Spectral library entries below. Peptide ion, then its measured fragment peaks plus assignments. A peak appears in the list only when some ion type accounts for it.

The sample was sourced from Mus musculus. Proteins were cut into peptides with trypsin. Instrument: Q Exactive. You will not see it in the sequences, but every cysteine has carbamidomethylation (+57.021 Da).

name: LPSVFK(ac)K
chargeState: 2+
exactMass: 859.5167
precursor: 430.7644
masses: [126.091, 129.102, 147.113, 157.097, 183.149, 185.092, 211.144, 266.149, 284.159, 317.218, 318.180, 464.286, 504.282, 563.354, 601.333, 632.377, 650.386, 747.438]
heights: [9, 4, 3, 4, 7, 6, 6, 2, 2, 12, 7, 21, 2, 17, 2, 3, 60, 100]
ann: ["Imm-K(ac)-NH3", "y1-H2O", "y1", "internal-PS-CO", "a2", "internal-PS", "b2", "internal-PSV-H2O", "internal-PSV", "y2", "internal-FK(ac)", "y3", "internal-SVFK(ac)", "y4", "internal-PSVFK(ac)", "y5-H2O", "y5", "y6"]
Estimated confidence: 99%

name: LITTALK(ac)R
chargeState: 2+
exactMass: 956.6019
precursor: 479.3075
masses: [126.091, 175.109, 175.119, 185.092, 199.180, 203.102, 215.139, 227.175, 328.197, 328.223, 345.222, 458.307, 529.346, 630.393, 713.427, 731.439, 844.525]
heights: [4, 1, 11, 1, 43, 1, 1, 12, 1, 1, 1, 5, 15, 16, 2, 100, 3]
ann: ["Imm-K(ac)-NH3", "internal-TT-CO", "y1", "internal-TT-H2O", "a2", "internal-TT", "internal-IT", "b2", "y2-NH3", "b3", "y2", "y3", "y4", "y5", "y6-H2O", "y6", "y7"]
Estimated confidence: 99%

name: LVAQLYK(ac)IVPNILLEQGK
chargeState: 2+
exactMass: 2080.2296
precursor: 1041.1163
masses: [126.091, 129.102, 136.075, 143.118, 185.165, 200.103, 204.134, 212.102, 213.159, 227.174, 242.149, 277.154, 284.197, 299.170, 313.186, 315.165, 325.186, 332.192, 334.174, 412.255, 438.270, 443.223, 447.259, 461.234, 476.250, 480.316, 497.343, 508.311, 525.337, 546.328, 551.354, 560.343, 574.318, 671.376, 680.398, 687.401, 800.486, 858.503, 994.558, 1011.581, 1110.649, 1223.736, 1393.844, 1394.847]
heights: [17, 6, 3, 3, 17, 14, 3, 6, 27, 3, 4, 3, 13, 9, 17, 3, 11, 4, 7, 24, 13, 3, 28, 18, 3, 3, 5, 4, 13, 4, 4, 5, 24, 4, 11, 19, 3, 14, 7, 100, 52, 12, 19, 20]
ann: ["Imm-K(ac)-NH3", "y1-H2O", "Imm-Y", "Imm-K(ac)", "a2", "internal-AQ", "y2", "internal-PN", "b2", "internal-IL", "internal-QL", "internal-LY", "b3", "internal-VAQ", "internal-AQL", "y3-NH3", "internal-PNI", "y3", "internal-YK(ac)", "b4", "internal-PNIL", "y4-H2O", "internal-LYK(ac)", "y4", "internal-AQLY", "internal-K(ac)IVP", "a5", "b5-NH3", "b5", "internal-YK(ac)IV", "internal-PNILL", "internal-LYK(ac)I", "y5", "b6-NH3", "internal-PNILLE", "y6", "y7", "b7", "y9-NH3", "y9", "y10", "y11", "y12", "b12"]
Estimated confidence: 99%

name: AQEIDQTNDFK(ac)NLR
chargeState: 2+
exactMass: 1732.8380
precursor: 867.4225
masses: [101.071, 126.091, 175.119, 183.076, 200.103, 215.139, 225.123, 228.134, 243.134, 244.092, 258.108, 288.202, 312.118, 329.145, 402.244, 414.236, 442.229, 486.219, 572.349, 719.419, 834.447, 948.488, 1032.514, 1049.536, 1159.591, 1160.576, 1177.599, 1274.615, 1275.604, 1292.619, 1405.706, 1534.751]
heights: [2, 15, 13, 31, 77, 7, 3, 2, 2, 9, 7, 11, 15, 85, 16, 2, 4, 2, 16, 42, 22, 58, 7, 83, 5, 25, 43, 5, 10, 100, 41, 22]
ann: ["Imm-Q", "Imm-K(ac)-NH3", "y1", "b2-NH3", "b2", "internal-EI-CO", "internal-EI-H2O", "internal-NL", "internal-EI", "internal-DQ", "internal-QE", "y2", "b3-NH3", "b3", "y3", "a4", "b4", "internal-QEID", "y4", "y5", "y6", "y7", "y8-NH3", "y8", "y9-H2O", "y9-NH3", "y9", "y10-H2O", "y10-NH3", "y10", "y11", "y12"]
Estimated confidence: 99%

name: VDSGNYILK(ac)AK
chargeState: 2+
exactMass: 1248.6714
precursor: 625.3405
masses: [126.091, 129.102, 143.118, 187.107, 215.102, 218.150, 259.104, 284.195, 388.255, 391.198, 501.340, 614.421, 777.483, 948.551, 1035.584]
heights: [26, 31, 10, 46, 41, 33, 13, 12, 60, 10, 83, 100, 66, 27, 28]
ann: ["Imm-K(ac)-NH3", "y1-H2O", "Imm-K(ac)", "a2", "b2", "y2", "internal-SGN", "internal-LK(ac)", "y3", "internal-NYI", "y4", "y5", "y6", "y8", "y9"]
Estimated confidence: 99%